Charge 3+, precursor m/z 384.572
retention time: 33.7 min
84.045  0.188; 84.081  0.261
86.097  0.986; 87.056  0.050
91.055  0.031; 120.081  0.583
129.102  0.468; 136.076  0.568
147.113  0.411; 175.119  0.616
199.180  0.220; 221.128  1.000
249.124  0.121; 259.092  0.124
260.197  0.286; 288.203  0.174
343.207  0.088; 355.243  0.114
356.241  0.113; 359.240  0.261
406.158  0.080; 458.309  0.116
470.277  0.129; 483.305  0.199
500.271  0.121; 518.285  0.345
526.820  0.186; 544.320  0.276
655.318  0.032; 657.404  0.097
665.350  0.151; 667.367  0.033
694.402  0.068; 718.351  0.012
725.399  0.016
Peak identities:
  175.119 y1
  288.203 y2
  359.240 y3
  458.309 y4
  470.277 y8^2
  526.820 y9^2
  483.305 b4
  694.402 b6
  86.097 L/I immonium
  87.056 N immonium
Likeliest peptide: VLRNPNVALR
Confidence in the match: firm, 99%
PTMs: none; Elemental formula: C50H90N18O13; Bonds covered: 7 of 9; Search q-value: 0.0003

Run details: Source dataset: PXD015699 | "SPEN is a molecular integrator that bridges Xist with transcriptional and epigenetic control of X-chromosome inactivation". The sample was taken from Mus musculus. Recorded for this sample: material: nuclear extract; extract: GFP-trap immunoprecipitate. Proteins were digested with trypsin. How were the spectra acquired? On Q Exactive HF-X, using HCD.